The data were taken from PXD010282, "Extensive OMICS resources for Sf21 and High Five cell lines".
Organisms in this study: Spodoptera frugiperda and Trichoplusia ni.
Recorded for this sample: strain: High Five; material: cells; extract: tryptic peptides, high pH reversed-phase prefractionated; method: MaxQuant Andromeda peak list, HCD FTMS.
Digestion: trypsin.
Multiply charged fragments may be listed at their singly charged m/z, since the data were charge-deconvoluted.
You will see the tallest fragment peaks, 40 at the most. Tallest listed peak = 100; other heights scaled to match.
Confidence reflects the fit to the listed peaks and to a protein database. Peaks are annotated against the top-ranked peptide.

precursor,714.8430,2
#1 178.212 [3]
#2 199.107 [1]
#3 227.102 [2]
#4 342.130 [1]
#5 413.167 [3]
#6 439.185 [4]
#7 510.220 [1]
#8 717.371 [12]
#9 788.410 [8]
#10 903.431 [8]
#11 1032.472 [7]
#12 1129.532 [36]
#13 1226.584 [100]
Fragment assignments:
| m/z | ion |
|---|---|
| 717.37 | y7 |
| 788.41 | y8 |
| 903.43 | y9 |
| 1032.47 | y10 |
| 1129.53 | y11 |
| 1226.58 | y12 |
| 199.11 | int(TP) |
| 227.10 | int(PE) |
| 342.13 | int(PED) |
| 413.17 | int(PEDA) |
| 439.19 | int(PPED) |
| 510.22 | int(PPEDA) |
Suggested sequence: TTPPEDAPSGMVAR
Est. probability: 0.90
PTMs: none; Elemental formula: C59H97N17O22S; Share of listed intensity explained: 98%; Backbone bonds with an ion: 6 of 13; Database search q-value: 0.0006; Precursor neutral mass: 1427.671 Da; Peptide ends: one end was not made by the enzyme; Order not fixed by the main ion series: P8-R14